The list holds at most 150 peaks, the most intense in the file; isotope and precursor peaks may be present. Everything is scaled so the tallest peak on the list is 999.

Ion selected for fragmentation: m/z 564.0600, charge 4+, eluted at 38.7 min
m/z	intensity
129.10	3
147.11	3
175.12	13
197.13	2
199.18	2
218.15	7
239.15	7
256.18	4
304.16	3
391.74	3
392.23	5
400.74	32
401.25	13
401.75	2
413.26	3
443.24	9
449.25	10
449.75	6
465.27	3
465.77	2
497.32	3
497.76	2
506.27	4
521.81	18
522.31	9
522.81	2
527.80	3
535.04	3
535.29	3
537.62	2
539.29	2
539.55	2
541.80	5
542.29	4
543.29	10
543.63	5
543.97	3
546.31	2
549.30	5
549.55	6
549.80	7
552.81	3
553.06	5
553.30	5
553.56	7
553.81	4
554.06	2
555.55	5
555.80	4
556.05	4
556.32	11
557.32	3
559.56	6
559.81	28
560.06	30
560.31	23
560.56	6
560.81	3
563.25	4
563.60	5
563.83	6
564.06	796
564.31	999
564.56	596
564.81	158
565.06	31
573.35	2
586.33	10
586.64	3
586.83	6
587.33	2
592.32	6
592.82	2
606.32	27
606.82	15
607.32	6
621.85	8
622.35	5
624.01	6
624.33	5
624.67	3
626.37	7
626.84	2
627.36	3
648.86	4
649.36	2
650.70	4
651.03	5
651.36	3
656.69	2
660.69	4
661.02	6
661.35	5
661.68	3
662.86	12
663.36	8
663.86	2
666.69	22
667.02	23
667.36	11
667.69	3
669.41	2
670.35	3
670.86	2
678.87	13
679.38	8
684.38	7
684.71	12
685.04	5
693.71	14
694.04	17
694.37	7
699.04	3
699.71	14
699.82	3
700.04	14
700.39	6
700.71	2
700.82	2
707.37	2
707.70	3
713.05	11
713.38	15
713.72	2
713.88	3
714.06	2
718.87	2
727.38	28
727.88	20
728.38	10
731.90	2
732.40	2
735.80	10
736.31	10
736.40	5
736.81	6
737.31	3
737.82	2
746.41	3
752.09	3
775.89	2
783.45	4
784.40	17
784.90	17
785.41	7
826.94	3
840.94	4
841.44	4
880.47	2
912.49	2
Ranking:
1. VRQLERDNAELENLIRER (confidence 0.99)
PTMs: none; Formula: C93H161N33O32; Mass error: +5.5 ppm; Intensity explained: 90%; Cleavages seen: 16 of 17; Measured neutral mass: 2252.211 Da; Order not shown by the fragments: I15-R16
Annotation: y(1) (175.12); b(2)-NH3 (239.15); b(2) (256.18); y(2) (304.16); b(6)++ (391.74); y(6)-NH3++ (392.23); y(6)++ (400.74); y(6)++ isotope (401.25); y(6)++ 2nd isotope (401.75); y(3)-NH3 (443.24); b(7)++ (449.25); b(7)++ isotope (449.75); y(7)++ (465.27); y(7)++ isotope (465.77); b(4) (497.32); b(8)-NH3++ (497.76); b(8)++ (506.27); y(8)++ (521.81); y(8)++ isotope (522.31); y(8)++ 2nd isotope (522.81); y(17)++++ (539.29); b(9)++ (541.80); b(9)++ isotope (542.29); y(13)+++ (543.29); y(13)+++ isotope (543.63); y(13)+++ 2nd isotope (543.97); y(4)-NH3 (556.32); y(4)-NH3 isotope (557.32); parent-H2O++++ (559.56); parent-NH3++++ (559.81); parent-NH3++++ isotope (560.06); parent-NH3++++ 2nd isotope (560.31); parent-NH3++++ 3rd isotope (560.56); parent++++ (564.06); parent++++ isotope (564.31); parent++++ 2nd isotope (564.56); parent++++ 3rd isotope (564.81); y(4) (573.35); y(9)++ (586.33); y(9)++ isotope (586.83); b(10)++ (606.32); b(10)++ isotope (606.82); b(10)++ 2nd isotope (607.32); y(10)++ (621.85); y(10)++ isotope (622.35); y(15)+++ (624.01); y(15)+++ isotope (624.33); y(15)+++ 2nd isotope (624.67); b(5) (626.37); b(16)+++ (650.70); b(16)+++ isotope (651.03); b(16)+++ 2nd isotope (651.36); b(11)++ (662.86); b(11)++ isotope (663.36); b(11)++ 2nd isotope (663.86); y(16)+++ (666.69); y(16)+++ isotope (667.02); y(16)+++ 2nd isotope (667.36); y(16)+++ 3rd isotope (667.69); y(5)-NH3 (669.41); y(11)-NH3++ (670.35); y(11)++ (678.87); y(11)++ isotope (679.38); b(17)+++ (693.71); b(17)+++ isotope (694.04); b(17)+++ 2nd isotope (694.37); b(12)-NH3++ (718.87); b(12)++ (727.38); b(12)++ isotope (727.88); b(12)++ 2nd isotope (728.38); b(13)-NH3++ (775.89); y(6)-NH3 (783.45); b(13)++ (784.40); b(13)++ isotope (784.90); b(13)++ 2nd isotope (785.41); b(14)++ (840.94); b(14)++ isotope (841.44); b(7)-NH3 (880.47); y(7)-NH3 (912.49)

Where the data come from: The sample comes from Homo sapiens. The peptides result from digestion with trypsin. Fragmentation used: HCD.